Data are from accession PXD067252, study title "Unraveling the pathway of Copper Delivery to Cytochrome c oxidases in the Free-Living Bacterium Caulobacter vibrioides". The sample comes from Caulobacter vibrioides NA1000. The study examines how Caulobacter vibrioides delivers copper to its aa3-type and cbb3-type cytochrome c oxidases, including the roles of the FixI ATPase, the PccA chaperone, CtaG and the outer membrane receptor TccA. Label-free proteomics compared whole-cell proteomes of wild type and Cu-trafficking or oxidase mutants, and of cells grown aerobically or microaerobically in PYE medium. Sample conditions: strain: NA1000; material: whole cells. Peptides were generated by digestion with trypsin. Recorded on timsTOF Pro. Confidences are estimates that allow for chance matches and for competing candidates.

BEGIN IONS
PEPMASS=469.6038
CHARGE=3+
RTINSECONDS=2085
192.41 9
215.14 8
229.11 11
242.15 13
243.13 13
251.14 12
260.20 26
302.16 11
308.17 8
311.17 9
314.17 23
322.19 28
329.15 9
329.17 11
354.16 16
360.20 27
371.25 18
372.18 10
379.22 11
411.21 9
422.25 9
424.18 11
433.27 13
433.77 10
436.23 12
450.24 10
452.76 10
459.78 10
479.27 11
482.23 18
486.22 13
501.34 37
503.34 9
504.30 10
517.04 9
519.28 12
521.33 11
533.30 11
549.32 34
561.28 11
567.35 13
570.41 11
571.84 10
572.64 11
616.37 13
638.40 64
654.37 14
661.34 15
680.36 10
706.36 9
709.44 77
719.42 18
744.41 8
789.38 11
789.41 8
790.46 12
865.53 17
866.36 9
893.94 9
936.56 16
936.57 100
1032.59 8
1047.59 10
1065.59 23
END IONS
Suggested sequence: VEIEAGVAHIQLK (0.99)
Modified residues: none; Chemical formula: C63H107N17O19; Monoisotopic mass: 1405.7929 Da; Intensity explained: 36%; Bonds covered: 9 of 12; Organism: Caulobacter vibrioides; Order taken from the database: G6-V7, I10-Q11, L12-K13
Fragment annotation:
- b2, 229.11
- y2, 260.20
- int(VAH), 308.17
- int(IEA), 314.17
- int(EIE), 372.18
- y8^2, 433.27
- int(AHIQ), 450.24
- y4, 501.34
- y10^2, 533.30
- y5, 638.40
- y12^2, 654.37
- b7-H2O, 680.36
- y6, 709.44
- y8, 865.53
- y9, 936.56
- y10-H2O, 1047.59
- y10, 1065.59